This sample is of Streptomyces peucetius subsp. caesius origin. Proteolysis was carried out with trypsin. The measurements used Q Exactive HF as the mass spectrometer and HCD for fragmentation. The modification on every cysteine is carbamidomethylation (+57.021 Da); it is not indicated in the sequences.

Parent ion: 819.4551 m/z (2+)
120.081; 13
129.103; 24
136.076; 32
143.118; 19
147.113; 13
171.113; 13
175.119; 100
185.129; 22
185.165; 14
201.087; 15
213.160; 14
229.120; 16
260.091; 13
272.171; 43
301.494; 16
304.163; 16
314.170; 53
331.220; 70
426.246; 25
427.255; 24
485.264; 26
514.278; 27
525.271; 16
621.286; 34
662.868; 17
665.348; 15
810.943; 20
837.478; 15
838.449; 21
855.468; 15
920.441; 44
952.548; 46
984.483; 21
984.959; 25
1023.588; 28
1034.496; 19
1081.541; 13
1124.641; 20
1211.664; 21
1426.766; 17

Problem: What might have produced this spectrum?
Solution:
1. IAELLENPGIAADRR (confidence 0.99)

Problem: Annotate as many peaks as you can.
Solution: 175.12 -> y1 +R, 331.22 -> y2 +R, 855.47 -> y8, 485.26 -> y9++ +N, 1211.66 -> y11 +LE, 662.87 -> y12++ +L, 185.13 -> b2 +IA, 314.17 -> b3 +E, 427.26 -> b4 +L, 837.48 -> y8-H2O, 838.45 -> y8-NH3, 1081.54 -> y10-NH3, 810.94 -> precursor-NH3++, 143.12 -> internal-GI-CO, 171.11 -> internal-GI, 201.09 -> internal-AE

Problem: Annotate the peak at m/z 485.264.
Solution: The annotation at m/z 485.264 is y9++, which stands for the last 9 residues (NPGIAADRR), charge 2+.

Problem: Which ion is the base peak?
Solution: Assignment for m/z 175.119: y1, i.e. the last residue (R), charge 1+.

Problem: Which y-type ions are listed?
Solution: y1, y2, y8, y9, y11 and y12.

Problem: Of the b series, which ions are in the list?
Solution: b2, b3 and b4.